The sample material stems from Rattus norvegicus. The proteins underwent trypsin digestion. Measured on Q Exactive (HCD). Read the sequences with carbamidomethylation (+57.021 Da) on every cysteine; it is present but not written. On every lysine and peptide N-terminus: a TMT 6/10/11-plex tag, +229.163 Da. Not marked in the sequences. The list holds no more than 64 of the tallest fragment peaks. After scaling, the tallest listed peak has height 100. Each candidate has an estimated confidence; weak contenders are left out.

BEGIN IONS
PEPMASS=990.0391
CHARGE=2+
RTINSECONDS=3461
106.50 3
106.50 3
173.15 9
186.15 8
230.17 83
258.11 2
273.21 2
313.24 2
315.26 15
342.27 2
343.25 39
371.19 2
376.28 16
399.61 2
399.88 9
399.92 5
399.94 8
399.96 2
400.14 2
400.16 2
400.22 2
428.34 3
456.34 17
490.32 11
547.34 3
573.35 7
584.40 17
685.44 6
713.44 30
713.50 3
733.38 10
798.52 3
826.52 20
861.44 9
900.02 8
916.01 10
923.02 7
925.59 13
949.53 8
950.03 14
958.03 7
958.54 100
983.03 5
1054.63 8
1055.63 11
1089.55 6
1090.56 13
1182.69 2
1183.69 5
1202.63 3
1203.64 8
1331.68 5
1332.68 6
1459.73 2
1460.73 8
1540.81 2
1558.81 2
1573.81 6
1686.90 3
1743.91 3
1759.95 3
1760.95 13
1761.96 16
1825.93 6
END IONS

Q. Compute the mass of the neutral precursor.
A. 1978.064 Da; that is (m/z − 1.00728) times 2.

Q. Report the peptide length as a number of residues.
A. A total of 12 residues.

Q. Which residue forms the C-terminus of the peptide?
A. Lysine, symbol K.

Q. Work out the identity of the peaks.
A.
tag ion	230.17
a1	315.26
b1	343.25
int(LQE)	371.19
y1	376.28
a2	428.34
b2	456.34
y2	490.32
y3-CH4SO	573.35
b3	584.40
a4	685.44
b4	713.44
y4-CH4SO	733.38
a5	798.52
b5	826.52
y5-CH4SO	861.44
b6	925.59
prec-CH4SO 2+	958.03
b7	1054.63
y7-CH4SO	1089.55
b8	1182.69
y8-CH4SO	1202.63
y9-CH4SO	1331.68
y9-CH4SO iso1	1332.68

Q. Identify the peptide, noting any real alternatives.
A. LLQEIVEQCM(ox)NK
Est. probability: 99%